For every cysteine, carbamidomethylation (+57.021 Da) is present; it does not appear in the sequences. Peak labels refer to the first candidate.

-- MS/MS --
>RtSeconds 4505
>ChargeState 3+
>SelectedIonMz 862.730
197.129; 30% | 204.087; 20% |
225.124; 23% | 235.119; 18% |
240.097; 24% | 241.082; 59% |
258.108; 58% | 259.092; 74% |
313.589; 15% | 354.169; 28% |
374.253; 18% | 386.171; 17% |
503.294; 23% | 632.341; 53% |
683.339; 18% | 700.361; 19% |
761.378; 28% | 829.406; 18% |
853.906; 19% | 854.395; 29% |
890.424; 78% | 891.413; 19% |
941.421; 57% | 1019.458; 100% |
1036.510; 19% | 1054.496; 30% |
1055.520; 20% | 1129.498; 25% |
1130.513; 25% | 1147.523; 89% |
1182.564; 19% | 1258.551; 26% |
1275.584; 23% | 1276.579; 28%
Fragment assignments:
197.129 → a2
225.124 → b2
240.097 → int QE-H2O
241.082 → int EE-H2O
258.108 → int QE
259.092 → int EE
354.169 → b3
374.253 → y3
386.171 → int QEQ
503.294 → y4
632.341 → y5
761.378 → y6
854.395 → b7
890.424 → y7
941.421 → b8
1019.458 → y8
1036.510 → b9-H2O
1054.496 → b9
1129.498 → y9-H2O
1147.523 → y9
1182.564 → b10
1258.551 → y10-NH3
1275.584 → y10
1276.579 → y10 M+1
Possible peptides: {"[-17.0265]-QLEEEKNSLQEQQEEEEEARK": "99%"}
Calculated monoisotopic mass: 2585.1729 Da
Share of listed intensity explained: 83%
Backbone bonds with an ion: 14 of 20
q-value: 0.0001
Source protein: Myosin-10 (Myh10, Q61879)
Organism: Mus musculus
Residues the ladder does not order: Q1-L2, E4-N7, A19-K21

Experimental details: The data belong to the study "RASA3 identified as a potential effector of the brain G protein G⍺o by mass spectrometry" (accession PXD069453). Source organism: Mus musculus. Sample details: material: whole brain lysate immunoprecipitate; treatment: anti-Gαo IP, GTPγS; dose: 100 µM nucleotide; extract: gel plug in-gel tryptic digest. enzyme=trypsin. The mass spectrometer was Q Exactive Plus.